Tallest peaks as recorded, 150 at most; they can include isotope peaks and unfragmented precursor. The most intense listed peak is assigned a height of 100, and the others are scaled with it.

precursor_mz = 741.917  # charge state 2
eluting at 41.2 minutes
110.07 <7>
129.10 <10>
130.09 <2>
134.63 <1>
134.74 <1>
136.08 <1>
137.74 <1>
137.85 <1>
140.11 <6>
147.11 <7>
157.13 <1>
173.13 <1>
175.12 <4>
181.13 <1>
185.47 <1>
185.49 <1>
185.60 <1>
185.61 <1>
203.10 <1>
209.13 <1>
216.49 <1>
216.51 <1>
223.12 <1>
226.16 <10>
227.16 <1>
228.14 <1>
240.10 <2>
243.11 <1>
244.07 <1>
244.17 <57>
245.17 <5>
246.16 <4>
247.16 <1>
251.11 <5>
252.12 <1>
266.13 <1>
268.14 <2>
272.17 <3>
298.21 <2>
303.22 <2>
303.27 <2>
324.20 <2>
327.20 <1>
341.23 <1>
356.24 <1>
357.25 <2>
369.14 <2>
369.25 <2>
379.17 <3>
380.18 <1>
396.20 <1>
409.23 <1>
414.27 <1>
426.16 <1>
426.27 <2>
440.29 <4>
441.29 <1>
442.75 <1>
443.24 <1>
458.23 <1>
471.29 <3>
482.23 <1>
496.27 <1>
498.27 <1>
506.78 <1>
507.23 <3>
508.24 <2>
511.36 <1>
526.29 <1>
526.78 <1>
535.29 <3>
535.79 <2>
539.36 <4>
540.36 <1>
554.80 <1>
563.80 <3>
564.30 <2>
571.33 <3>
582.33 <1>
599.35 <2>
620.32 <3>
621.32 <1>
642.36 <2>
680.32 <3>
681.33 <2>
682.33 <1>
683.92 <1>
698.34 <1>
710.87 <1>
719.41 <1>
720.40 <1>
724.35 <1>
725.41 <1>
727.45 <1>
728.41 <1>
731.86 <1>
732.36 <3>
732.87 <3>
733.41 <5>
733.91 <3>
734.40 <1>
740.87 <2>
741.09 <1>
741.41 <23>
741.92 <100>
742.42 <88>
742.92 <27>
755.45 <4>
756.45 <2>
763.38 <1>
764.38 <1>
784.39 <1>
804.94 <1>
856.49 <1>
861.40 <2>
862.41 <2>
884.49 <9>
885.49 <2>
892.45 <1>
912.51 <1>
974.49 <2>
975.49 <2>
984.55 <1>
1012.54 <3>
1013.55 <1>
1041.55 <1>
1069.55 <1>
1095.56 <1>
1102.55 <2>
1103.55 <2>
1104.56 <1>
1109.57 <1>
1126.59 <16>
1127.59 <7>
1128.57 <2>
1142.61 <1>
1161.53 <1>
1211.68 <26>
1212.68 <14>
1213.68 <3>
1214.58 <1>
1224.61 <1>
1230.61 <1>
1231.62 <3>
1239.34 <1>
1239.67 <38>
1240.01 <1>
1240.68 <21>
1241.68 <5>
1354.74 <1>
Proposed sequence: K(+56.03)RTEALEQGGLPK (confidence 0.85); alternatively none of these (confidence 0.15)
Formula: C64H111N19O21
Monoisotopic mass: 1481.8202 Da
Cleavages seen: 10 of 12
Observed mass: 1481.819 Da
Assignments: 147.11: y1 | 244.17: y2 | 357.25: y3 | 414.27: y4 | 471.29: y5 | 599.35: y6 | 912.51: y9 | 1142.61: y11 | 341.23: b2 | 571.33: b4 | 642.36: b5 | 755.45: b6 | 884.49: b7 | 442.75: b7++ | 1012.54: b8 | 506.78: b8++ | 535.29: b9++ | 1126.59: b10 | 563.80: b10++ | 1239.67: b11 | 129.10: y1-H2O | 130.09: y1-NH3 | 226.16: y2-H2O | 582.33: y6-NH3 | 324.20: b2-NH3 | 526.29: b9-H2O++ | 526.78: b9-NH3++ | 1109.57: b10-NH3 | 157.13: a1 | 727.45: a6 | 856.49: a7 | 984.55: a8 | 1211.68: a11 | 733.41: precursor-NH3++ | 741.92: precursor++ | 243.11: int(QGG) | 227.16: y2-H2O 13C | 245.17: y2 13C | 443.24: b7++ 13C | 535.79: b9++ 13C | 564.30: b10++ 13C | 733.91: precursor-NH3++ 13C | 742.42: precursor++ 13C | 742.92: precursor++ 13C2 | 756.45: b6 13C | 885.49: b7 13C | 1013.55: b8 13C | 1127.59: b10 13C | 1212.68: a11 13C | 1213.68: a11 13C2 | 1240.68: b11 13C | 1241.68: b11 13C2

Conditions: The sample was taken from Homo sapiens. The sample: strain: U2OS; material: cells (histone gel bands from total extract). Protein cleavage by trypsin. The fragmentation method was HCD, and the measurements were made on Q Exactive HF.